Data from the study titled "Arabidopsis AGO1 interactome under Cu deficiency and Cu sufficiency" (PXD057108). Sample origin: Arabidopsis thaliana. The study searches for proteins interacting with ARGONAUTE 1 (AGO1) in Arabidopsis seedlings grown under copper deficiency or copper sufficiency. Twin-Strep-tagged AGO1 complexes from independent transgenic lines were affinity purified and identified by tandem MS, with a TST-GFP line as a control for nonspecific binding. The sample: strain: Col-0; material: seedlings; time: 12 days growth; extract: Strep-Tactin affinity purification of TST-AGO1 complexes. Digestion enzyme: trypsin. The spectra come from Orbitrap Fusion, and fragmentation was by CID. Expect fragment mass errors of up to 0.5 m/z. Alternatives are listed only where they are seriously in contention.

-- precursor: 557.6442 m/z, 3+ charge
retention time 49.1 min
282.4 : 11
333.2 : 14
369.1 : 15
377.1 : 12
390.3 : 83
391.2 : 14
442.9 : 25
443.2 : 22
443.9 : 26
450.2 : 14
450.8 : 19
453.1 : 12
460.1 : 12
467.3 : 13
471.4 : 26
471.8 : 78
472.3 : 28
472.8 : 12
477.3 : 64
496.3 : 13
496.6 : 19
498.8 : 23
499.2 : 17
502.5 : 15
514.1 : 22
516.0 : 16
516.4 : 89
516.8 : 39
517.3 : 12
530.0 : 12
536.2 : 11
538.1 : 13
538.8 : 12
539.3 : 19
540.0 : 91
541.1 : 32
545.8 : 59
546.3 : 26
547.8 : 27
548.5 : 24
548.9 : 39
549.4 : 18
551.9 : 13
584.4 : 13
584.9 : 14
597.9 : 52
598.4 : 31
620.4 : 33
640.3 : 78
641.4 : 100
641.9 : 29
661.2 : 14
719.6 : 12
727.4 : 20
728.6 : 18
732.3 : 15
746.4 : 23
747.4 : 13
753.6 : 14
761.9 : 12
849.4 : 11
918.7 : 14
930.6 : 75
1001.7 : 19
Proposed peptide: EKLIYVTALYSGTGR (very likely)
PTMs: none
Molecular formula: C76H123N19O23
Theoretical neutral mass: 1669.9039 Da
Mass error: +4.1 ppm
Explained intensity: 33%
Precursor neutral mass: 1669.911 Da
Matched peaks:
333.2 y3
390.3 y4
391.2 y4 iso1
460.1 b8(2+)
477.3 y5
516.4 b9(2+)
551.9 parent-H2O(3+)
597.9 b10(2+)
640.3 y6
641.4 b11(2+)
746.4 b6
747.4 b6 iso1
753.6 y7
918.7 b8